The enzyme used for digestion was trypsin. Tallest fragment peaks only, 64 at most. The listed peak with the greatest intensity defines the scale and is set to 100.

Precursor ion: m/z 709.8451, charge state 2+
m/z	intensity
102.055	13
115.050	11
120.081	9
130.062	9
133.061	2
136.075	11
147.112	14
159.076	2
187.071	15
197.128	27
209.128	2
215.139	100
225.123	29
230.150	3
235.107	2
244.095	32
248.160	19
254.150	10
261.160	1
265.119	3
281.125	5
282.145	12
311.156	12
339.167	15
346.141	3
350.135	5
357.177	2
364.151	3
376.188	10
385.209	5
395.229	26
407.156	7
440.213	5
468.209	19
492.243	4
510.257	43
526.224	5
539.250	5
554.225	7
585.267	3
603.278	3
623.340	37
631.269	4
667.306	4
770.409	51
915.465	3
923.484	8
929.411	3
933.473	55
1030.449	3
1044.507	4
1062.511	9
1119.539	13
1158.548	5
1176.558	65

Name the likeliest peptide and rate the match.
ELGGEYFIDFTK
Chance of being right: 99%

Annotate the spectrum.
147.112 y1
248.160 y2
395.229 y3
510.257 y4
623.340 y5
770.409 y6
933.473 y7
1062.511 y8
1119.539 y9
1176.558 y10
357.177 b4
230.150 y2-H2O
492.243 y4-H2O
915.465 y7-H2O
1044.507 y8-H2O
1158.548 y10-H2O
225.123 b2-H2O
282.145 b3-H2O
339.167 b4-H2O
468.209 b5-H2O
631.269 b6-H2O
102.055 a1
215.139 a2
115.050 internal GG
159.076 internal GE-CO
187.071 internal GE
244.095 internal GGE
261.160 internal FI
346.141 internal DFT-H2O
350.135 internal GEY
364.151 internal DFT
376.188 internal FID
407.156 internal GGEY
539.250 internal YFID
120.081 Imm-F
136.075 Imm-Y

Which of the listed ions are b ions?
b4.

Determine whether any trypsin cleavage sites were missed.
The peptide contains none.